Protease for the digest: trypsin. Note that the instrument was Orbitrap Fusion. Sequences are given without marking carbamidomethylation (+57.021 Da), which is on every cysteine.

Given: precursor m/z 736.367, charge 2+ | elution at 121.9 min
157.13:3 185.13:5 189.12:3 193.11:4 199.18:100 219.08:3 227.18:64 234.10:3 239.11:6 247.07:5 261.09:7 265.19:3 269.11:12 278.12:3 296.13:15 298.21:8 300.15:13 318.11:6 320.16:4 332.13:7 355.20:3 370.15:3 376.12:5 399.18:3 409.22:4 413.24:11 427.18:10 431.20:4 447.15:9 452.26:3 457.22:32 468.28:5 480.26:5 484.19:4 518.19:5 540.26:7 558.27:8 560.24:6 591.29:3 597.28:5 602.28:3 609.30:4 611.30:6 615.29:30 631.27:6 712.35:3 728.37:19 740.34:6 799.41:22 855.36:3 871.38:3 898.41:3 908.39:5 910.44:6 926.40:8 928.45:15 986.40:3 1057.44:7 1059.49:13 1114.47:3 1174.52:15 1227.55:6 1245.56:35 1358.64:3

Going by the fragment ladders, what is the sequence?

Precursor m/z = 736.367, charge = 2+, neutral mass = 1470.719 Da.

y series from the C-terminal end, starting value H2O + H+ (19.018):
y2 189.12: +170.10 = a gap that could be A + V, or G + L/I
y3 320.16: +131.04 = M
y4 457.22: +137.06 = H
y5 558.27: +101.05 = T
y6 615.29: +57.02 = G
y7 728.37: +113.08 = L/I
y8 799.41: +71.04 = A
y9 928.45: +129.04 = E
y10 1059.49: +131.04 = M
y11 1174.52: +115.03 = D
y12 1245.56: +71.04 = A
y13 1358.64: +113.08 = L/I
The last y ion falls 113.09 short of MH+, which corresponds to L/I

We read the b series from the N-terminus, starting from a proton (1.007):
b2 227.18: +226.17 = possibly L/I + L/I
b3 298.21: +71.03 = A
b4 413.24: +115.03 = D

The steps fix LLADMEALGTHM<gap 170.10>, where a mass stands for residues that they leave open. I and L are not distinguished.

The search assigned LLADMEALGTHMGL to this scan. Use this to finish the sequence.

- GL: calculated 170.106, observed 170.10
Its calculated mass is 1470.721 Da, and the precursor gives 1470.719.

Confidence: 99%
Peak labels: 157.13 int. LA-CO, 185.13 int. LA, 189.12 y2, 199.18 a2, 219.08 int. DM-CO, 227.18 b2, 239.11 int. TH, 247.07 int. DM, 261.09 int. ME, 269.11 int. HM, 278.12 int. GTH-H2O, 296.13 int. GTH, 298.21 b3, 300.15 int. LAD, 318.11 int. ADM, 320.16 y3, 332.13 int. MEA, 370.15 int. THM, 376.12 int. DME, 413.24 b4, 427.18 int. GTHM, 431.20 int. LADM, 447.15 int. ADME, 457.22 y4, 540.26 y5-H2O, 558.27 y5, 597.28 y6-H2O, 615.29 y6, 728.37 y7, 799.41 y8, 910.44 y9-H2O, 928.45 y9, 1059.49 y10, 1174.52 y11, 1227.55 y12-H2O, 1245.56 y12, 1358.64 y13